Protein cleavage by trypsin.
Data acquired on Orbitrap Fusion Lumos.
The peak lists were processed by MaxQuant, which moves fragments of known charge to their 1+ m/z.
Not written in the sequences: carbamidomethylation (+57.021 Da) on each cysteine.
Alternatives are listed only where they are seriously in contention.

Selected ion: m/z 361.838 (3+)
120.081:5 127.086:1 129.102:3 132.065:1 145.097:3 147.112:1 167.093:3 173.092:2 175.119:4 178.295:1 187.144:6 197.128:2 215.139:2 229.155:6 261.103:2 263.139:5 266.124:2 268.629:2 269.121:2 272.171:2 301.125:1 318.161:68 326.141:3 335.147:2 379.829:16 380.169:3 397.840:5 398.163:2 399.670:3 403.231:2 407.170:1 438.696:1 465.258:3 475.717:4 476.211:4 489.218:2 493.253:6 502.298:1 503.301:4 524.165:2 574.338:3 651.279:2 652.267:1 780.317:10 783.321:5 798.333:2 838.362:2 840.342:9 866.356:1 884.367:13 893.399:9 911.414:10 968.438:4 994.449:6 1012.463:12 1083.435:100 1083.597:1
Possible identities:
  ATLEDLGQAK + a calcium ion in place of two protons (+37.947 Da) (site open)	probable, 90%
Neutral mass: 1082.492 Da
Annotation: 147.11 = y1 | 403.23 = y4 | 335.15 = y6++ | 798.33 = y7 | 399.67 = y7++ | 911.41 = y8 | 1012.46 = y9 | 173.09 = b2 | 866.36 = b8 | 129.10 = y1-H2O | 651.28 = y6-H2O | 652.27 = y6-NH3 | 326.14 = y6-H2O++ | 780.32 = y7-H2O | 893.40 = y8-H2O | 994.45 = y9-H2O | 145.10 = a2 | 838.36 = a8